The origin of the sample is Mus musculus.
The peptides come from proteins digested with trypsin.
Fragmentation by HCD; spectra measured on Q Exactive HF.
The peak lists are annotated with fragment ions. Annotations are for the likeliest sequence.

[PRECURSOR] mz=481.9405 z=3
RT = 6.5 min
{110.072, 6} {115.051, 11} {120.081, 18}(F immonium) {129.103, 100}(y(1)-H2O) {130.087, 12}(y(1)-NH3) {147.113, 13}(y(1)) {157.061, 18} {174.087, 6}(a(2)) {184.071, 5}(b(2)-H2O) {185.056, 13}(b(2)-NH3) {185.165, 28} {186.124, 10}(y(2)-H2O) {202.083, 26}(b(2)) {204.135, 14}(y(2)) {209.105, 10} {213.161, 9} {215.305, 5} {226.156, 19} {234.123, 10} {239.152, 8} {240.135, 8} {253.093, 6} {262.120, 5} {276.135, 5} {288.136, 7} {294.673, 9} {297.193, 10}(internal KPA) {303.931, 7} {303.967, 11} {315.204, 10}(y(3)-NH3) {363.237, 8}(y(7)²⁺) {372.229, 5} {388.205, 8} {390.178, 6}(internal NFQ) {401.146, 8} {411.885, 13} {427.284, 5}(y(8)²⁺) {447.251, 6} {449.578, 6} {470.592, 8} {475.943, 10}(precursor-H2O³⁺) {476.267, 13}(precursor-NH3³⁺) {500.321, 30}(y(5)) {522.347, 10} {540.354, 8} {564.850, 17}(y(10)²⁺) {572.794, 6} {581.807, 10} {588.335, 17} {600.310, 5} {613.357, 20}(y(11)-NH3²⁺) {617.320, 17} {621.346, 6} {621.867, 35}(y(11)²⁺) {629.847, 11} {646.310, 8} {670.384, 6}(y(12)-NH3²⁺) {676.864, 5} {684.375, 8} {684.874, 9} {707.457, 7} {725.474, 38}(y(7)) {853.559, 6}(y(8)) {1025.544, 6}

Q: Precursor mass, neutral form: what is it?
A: From (m/z − 1.00728) × 3 we get 1442.800 Da.

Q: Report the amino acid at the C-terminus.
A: Lysine [K].

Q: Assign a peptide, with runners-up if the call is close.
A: SNNFQKPKPAKGK
Confidence in the match: 99%

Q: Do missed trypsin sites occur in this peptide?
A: The number of missed sites is 1: after K11.

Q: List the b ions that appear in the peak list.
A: b2.